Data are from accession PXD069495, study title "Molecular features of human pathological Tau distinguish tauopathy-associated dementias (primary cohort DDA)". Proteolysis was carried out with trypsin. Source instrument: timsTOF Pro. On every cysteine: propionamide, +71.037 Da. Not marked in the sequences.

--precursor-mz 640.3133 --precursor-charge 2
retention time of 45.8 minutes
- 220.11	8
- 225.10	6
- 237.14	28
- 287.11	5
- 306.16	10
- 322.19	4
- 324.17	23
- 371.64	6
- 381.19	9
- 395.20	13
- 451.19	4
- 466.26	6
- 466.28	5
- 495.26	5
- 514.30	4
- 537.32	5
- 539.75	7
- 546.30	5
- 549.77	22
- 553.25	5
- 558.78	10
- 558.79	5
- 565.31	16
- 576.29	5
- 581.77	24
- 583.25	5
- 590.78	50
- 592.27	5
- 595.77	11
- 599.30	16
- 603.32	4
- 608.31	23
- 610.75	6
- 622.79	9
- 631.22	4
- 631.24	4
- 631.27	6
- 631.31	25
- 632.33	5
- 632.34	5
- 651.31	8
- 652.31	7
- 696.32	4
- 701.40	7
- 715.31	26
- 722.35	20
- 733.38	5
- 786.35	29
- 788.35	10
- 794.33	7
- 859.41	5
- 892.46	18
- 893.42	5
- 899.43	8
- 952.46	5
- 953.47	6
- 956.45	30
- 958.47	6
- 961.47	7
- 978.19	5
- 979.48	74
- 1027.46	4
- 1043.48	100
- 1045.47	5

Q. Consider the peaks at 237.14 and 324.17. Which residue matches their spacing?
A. It works out to 87.03, which fits serine (S) (residue mass 87.03).

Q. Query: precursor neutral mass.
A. 1278.612 Da, found by subtracting 1.00728 from the m/z and multiplying the difference by 2.

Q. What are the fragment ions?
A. HS internal (225.10); b(2) (237.14); b(3)-18 (306.16); b(3) (324.17); b(4) (381.19); HSGL internal (395.20); y(3) (451.19); b(10)(2+) (553.25); y(10)-64(2+) (558.78); b(6) (565.31); y(10)-18(2+) (581.77); y(10)(2+) (590.78); prec-64(2+) (608.31); prec-18(2+) (631.31); y(5) (715.31); y(6)-64 (722.35); y(6) (786.35); y(8)-64 (892.46); y(7) (899.43); y(8) (956.45); y(9)-64 (979.48); y(9) (1043.48)

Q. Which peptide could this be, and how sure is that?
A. VHSGLAYTM[+15.9949]ER (0.99)

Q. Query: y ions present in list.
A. y3, y5, y6, y7, y8, y9 and y10.

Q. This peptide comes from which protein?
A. Glutamate dehydrogenase 1, mitochondrial (GLUD1, P00367), residues 506 to 516.

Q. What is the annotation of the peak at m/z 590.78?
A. That peak, m/z 590.78, is y(10)(2+): the last 10 residues (HSGLAYTMER), charge 2+.

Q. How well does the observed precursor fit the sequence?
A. The m/z calculates to 640.3086, so the error is +7.3 ppm.